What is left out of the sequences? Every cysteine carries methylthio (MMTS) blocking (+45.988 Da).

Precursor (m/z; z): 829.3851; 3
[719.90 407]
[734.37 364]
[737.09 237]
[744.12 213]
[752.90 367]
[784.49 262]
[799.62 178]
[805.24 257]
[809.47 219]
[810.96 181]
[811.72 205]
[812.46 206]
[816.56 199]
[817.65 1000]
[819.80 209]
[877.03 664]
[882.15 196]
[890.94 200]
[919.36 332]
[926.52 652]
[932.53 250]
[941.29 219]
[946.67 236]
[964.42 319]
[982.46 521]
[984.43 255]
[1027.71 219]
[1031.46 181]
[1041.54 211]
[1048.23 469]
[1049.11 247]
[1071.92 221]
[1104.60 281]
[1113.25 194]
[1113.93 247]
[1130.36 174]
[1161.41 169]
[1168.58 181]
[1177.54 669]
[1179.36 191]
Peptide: GAGSNAFTYISQQLENANTEEKN (prob. 99%)
Modifications: none
Theoretical neutral mass: 2485.1357 Da
Error: -0.9 ppm
Matched intensity: 47%
Cleavages seen: 11 of 22
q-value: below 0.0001
Order not shown by the fragments: G1-F7, S11-Q13, N18-T19, E20-K22
Annotation:
mz,ion
719.90,b14^2
734.37,y6
752.90,y13^2
784.49,b15^2
805.24,y7
809.47,y14^2
877.03,b17^2
890.94,y15^2
919.36,y8
941.29,y16^2
964.42,b10-H2O
982.46,b10
984.43,b19^2
1048.23,y9
1161.41,y10
1177.54,b22^2

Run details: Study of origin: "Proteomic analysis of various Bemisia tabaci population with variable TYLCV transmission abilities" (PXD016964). The sample material stems from Bemisia tabaci. Experimental condition: material: whole adult insects; medium: cotton seedlings. Proteolytic enzyme: trypsin. Analysis was carried out on LTQ Orbitrap Velos. Low-resolution MS/MS; allow 0.5 m/z on fragment masses.